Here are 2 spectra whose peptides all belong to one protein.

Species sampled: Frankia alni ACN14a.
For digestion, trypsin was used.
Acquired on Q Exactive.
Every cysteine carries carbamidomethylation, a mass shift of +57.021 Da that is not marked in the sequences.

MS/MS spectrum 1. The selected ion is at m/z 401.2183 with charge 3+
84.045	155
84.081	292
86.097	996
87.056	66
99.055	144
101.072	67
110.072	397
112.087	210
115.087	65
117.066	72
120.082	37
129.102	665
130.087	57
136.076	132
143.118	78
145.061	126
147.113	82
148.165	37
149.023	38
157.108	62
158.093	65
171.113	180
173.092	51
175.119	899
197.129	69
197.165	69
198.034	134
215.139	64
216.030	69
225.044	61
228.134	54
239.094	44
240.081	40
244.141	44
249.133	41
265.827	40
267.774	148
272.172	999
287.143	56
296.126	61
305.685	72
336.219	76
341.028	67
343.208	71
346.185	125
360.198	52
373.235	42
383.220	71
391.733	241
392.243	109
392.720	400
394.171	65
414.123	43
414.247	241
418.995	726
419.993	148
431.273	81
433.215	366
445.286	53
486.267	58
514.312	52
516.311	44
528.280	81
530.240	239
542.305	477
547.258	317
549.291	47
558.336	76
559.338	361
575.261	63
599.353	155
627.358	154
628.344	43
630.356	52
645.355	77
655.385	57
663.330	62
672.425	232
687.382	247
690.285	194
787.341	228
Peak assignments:
* 86.10 = Imm-L/I
* 175.12 = y1
* 542.31 = b5
* 433.22 = y4
* 547.26 = y5
* 414.25 = b4
* 112.09 = Imm-R-NH3
* 84.05 = Imm-Q-NH3
* 346.19 = y3
* 343.21 = b3
* 101.07 = Imm-Q
* 87.06 = Imm-N
* 158.09 = y1-NH3
* 157.11 = y1-H2O
* 655.39 = b6
* 514.31 = a5
* 549.29 = y10-NH3 2+
* 244.14 = b2
Peptide candidates: {"SRVAQLNSGNR": "confident"}

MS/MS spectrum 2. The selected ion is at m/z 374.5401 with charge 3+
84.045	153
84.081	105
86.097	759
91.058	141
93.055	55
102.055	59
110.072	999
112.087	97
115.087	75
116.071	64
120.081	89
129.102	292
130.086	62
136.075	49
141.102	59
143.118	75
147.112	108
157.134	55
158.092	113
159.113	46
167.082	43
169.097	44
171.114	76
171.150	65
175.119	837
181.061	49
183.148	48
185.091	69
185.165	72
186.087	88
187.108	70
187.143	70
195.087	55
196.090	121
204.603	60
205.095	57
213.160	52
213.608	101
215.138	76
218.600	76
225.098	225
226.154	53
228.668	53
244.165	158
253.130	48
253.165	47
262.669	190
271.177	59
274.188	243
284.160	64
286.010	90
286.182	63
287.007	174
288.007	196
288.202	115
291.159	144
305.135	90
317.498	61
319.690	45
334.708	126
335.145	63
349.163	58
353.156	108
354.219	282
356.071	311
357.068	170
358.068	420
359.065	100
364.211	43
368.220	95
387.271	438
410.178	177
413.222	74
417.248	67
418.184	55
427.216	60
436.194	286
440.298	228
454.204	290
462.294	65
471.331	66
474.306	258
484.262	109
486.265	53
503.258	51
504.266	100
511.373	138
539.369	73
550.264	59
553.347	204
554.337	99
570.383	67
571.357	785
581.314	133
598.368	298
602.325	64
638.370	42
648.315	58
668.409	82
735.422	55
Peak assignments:
* 110.07 = Imm-H
* 175.12 = y1
* 571.36 = y5
* 86.10 = Imm-L/I
* 387.27 = y3
* 454.20 = b4
* 436.19 = b4-H2O
* 474.31 = y4
* 225.10 = b2
* 553.35 = y5-H2O
* 84.05 = Imm-Q-NH3
* 334.71 = y6 2+
* 288.20 = y2
* 158.09 = y1-NH3
* 484.26 = y9-NH3 2+
* 353.16 = b3
* 112.09 = Imm-R-NH3
* 668.41 = y6
* 218.60 = b4-H2O 2+
* 185.17 = int. VL-CO
* 187.11 = int. SV
* 185.09 = int. PS
* 284.16 = int. PSV
* 286.18 = y5 2+
* 335.15 = b3-H2O
* 271.18 = y2-NH3
* 648.32 = b6
* 213.16 = int. VL
* 159.11 = int. SV-CO
* 169.10 = int. SV-H2O
* 167.08 = int. PS-H2O
Peptide candidates: {"HSQTPPSVLR": "confident"}

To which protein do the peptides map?
Dioxygenase component, beta subunit (FRAAL3401, Q0RKB3).

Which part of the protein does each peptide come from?
SRVAQLNSGNR (82-92), HSQTPPSVLR (93-102).

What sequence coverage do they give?
21 of 174 residues, which is 12%.